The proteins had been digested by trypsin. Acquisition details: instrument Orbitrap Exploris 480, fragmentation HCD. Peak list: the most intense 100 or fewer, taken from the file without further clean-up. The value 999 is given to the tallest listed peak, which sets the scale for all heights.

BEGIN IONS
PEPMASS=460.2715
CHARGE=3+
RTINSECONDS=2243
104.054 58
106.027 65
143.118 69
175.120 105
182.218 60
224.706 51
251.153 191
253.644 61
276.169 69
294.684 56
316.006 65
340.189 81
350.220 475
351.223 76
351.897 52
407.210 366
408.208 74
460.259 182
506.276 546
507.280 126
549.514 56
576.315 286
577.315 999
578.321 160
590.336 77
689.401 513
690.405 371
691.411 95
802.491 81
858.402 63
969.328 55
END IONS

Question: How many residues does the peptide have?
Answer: The peptide is 12 residues long.

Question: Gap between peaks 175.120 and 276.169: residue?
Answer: Here the gap is 101.049, a match for threonine (T) with its residue mass of 101.048.

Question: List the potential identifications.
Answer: LHVPEILAVMTR
Confidence in the match: secure, 99%

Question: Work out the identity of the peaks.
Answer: 577.315 y5, 506.276 y4, 689.401 b6, 350.220 b3, 690.405 b6 iso1, 407.210 y3, 576.315 b5, 251.153 b2, 578.321 y5 iso1, 507.280 y4 iso1, 175.120 y1, 691.411 b6 iso2, 340.189 int(PEI), 802.491 b7, 351.223 b3 iso1, 276.169 y2, 253.644 y4++, 104.054 immonium M